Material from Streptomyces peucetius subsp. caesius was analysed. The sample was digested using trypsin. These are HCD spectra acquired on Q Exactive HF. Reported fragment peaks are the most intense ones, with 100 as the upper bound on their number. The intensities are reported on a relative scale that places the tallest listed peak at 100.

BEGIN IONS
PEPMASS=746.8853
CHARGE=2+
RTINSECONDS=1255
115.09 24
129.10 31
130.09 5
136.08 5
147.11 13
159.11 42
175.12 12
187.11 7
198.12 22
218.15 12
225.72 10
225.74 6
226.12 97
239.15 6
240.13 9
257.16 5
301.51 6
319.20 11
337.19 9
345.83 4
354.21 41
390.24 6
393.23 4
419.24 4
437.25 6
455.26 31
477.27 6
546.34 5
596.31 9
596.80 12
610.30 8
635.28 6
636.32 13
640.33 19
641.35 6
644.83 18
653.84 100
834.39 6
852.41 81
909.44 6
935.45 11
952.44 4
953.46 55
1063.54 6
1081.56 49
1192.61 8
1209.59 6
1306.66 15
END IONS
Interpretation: SVPQKTPDYSATAK
ID confidence: 99%
Also possible: n/a
Mods: none | Molecular formula: C65H105N17O23 | Calculated mass: 1491.7569 Da | Precursor error: -0.6 ppm | Intensity explained: 80% | Backbone bonds with an ion: 10 of 13 | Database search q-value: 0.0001 | Stretches of unproven order: S1-V2, P3-Q4, P7-D8
What each peak is: 653.84 -> y_12++, 226.12 -> internal PQ, 852.41 -> y_8, 953.46 -> y_9, 1081.56 -> y_10, 159.11 -> a_2, 354.21 -> internal PQK, 455.26 -> internal PQKT, 129.10 -> y_1-H2O, 198.12 -> internal PQ-CO, 640.33 -> y_6, 644.83 -> y_12-H2O++, 1306.66 -> y_12, 147.11 -> y_1, 218.15 -> y_2, 596.80 -> y_11-NH3++, 935.45 -> y_9-H2O, 319.20 -> y_3, 187.11 -> b_2, 1063.54 -> y_10-H2O, 834.39 -> y_8-H2O, 390.24 -> y_4, 477.27 -> y_5, 130.09 -> y_1-NH3, 136.08 -> Imm-Y, 257.16 -> internal QK